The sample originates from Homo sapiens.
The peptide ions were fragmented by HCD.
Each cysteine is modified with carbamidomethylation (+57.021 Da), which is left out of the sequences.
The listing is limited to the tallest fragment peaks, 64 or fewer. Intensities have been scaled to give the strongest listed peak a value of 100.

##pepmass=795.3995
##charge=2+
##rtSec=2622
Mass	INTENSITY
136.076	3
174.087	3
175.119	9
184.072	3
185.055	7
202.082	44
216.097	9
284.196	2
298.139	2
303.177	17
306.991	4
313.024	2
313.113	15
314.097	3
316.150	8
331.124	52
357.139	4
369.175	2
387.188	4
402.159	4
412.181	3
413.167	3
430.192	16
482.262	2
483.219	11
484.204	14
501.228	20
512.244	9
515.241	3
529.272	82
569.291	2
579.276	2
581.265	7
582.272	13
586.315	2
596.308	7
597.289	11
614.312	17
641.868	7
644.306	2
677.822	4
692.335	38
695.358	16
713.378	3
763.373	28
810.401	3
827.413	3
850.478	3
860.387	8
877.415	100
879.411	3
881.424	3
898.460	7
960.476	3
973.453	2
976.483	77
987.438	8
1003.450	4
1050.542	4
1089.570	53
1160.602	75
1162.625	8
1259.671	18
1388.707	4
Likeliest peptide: NSEVALVNAYPEQR (secure)
Theoretical neutral mass: 1588.7845 Da; Mass error: -0.1 ppm; Share of listed intensity explained: 86%; Cleavages seen: 11 of 13; Protein's organism: Homo sapiens; Measured neutral mass: 1588.784 Da; Order not fixed by the main ion series: N1-S2, P11-E12
Ion assignments: 175.12: y1, 303.18: y2, 529.27: y4, 692.34: y5, 763.37: y6, 877.42: y7, 976.48: y8, 1089.57: y9, 1160.60: y10, 1259.67: y11, 1388.71: y12, 202.08: b2, 331.12: b3, 430.19: b4, 501.23: b5, 614.31: b6, 713.38: b7, 898.46: b9, 512.24: y4-NH3, 860.39: y7-NH3, 184.07: b2-H2O, 185.06: b2-NH3, 313.11: b3-H2O, 314.10: b3-NH3, 412.18: b4-H2O, 413.17: b4-NH3, 483.22: b5-H2O, 484.20: b5-NH3, 596.31: b6-H2O, 597.29: b6-NH3, 810.40: b8-NH3, 174.09: a2, 586.32: a6, 284.20: internal VAL, 298.14: internal SEV-H2O, 316.15: internal SEV, 387.19: internal SEVA, 136.08: immonium Y